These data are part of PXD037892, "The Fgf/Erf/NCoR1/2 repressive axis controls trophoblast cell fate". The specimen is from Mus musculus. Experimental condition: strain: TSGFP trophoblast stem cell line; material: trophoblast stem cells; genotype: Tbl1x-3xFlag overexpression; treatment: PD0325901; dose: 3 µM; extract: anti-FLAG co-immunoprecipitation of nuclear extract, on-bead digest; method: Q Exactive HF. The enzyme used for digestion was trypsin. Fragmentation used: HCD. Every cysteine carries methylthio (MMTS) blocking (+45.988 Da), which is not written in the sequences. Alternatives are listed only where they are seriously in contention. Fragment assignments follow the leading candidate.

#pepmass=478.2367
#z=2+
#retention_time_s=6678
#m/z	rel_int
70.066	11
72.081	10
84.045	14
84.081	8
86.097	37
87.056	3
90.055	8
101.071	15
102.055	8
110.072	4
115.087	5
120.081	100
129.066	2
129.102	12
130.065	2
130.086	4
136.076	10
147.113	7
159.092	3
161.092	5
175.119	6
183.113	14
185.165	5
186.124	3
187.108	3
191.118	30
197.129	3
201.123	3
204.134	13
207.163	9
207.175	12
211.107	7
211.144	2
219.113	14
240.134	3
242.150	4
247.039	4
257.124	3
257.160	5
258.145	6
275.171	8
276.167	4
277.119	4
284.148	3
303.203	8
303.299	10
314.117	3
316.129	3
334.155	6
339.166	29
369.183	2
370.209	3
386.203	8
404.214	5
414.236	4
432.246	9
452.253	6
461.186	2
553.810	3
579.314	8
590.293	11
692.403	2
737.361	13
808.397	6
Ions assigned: y1 +K (147.113) | y2 +Q (275.171) | y3 +E (404.214) | y4 +W (590.293) | y5 +F (737.361) | y5²⁺ (369.183) | y6 +A (808.397) | b2 +FA (219.113) | y1-H2O (129.102) | y1-NH3 (130.086) | y2-H2O (257.160) | y2-NH3 (258.145) | y3-H2O (386.203) | a2 (191.118) | Imm-E-H2O (84.045) | Imm-K-NH3 (84.081) | Imm-Q (101.071) | Imm-E (102.055) | Imm-F (120.081) | Imm-W (159.092)
Rank 1: FAFWEQK
Confidence in the match: almost certain
Molecular formula: C48H62N10O11
Calculated mass: 954.4600 Da
Error: -1.2 ppm
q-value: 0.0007
From protein: Unconventional myosin-XVIIIa (Myo18a, A0A4Y5WWJ7)
Position in protein: 7-13
Species: Mus musculus
Order taken from the database: none